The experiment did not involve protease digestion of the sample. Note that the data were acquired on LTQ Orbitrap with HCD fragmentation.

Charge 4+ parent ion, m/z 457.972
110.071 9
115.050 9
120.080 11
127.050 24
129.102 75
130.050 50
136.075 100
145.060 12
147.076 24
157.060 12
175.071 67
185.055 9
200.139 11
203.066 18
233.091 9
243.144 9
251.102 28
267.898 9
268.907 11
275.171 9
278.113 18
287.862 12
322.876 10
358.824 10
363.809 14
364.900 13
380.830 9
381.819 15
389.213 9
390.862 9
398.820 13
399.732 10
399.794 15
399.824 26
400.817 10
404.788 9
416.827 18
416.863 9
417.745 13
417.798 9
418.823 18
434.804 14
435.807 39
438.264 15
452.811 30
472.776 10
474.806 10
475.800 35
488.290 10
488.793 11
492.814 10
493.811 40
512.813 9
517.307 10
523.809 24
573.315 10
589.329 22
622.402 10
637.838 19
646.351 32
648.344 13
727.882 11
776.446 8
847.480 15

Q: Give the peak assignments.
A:
130.05: y1-NH3
136.08: Y immonium
147.08: y1
175.07: a2
185.06: b2-H2O
203.07: b2
275.17: y2
389.21: y3
488.29: y8++
488.79: y8++ isotope
517.31: y4
523.81: y9++
589.33: y10++
637.84: y11-NH3++
646.35: y11++
648.34: y5
727.88: y12++
776.45: y6
847.48: y7

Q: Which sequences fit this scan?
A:
#1 DSGDYNMAKAKMKNKQ	0.99

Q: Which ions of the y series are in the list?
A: y1, y2, y3, y4, y5, y6, y7, y8, y9, y10, y11 and y12.

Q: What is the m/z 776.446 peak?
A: m/z 776.446, ion y6, the last 6 residues (KMKNKQ), charge 1+.

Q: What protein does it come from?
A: Alpha-endosulfine (ENSA, O43768), residues 66 to 81; number of other genes with the same peptide: 1.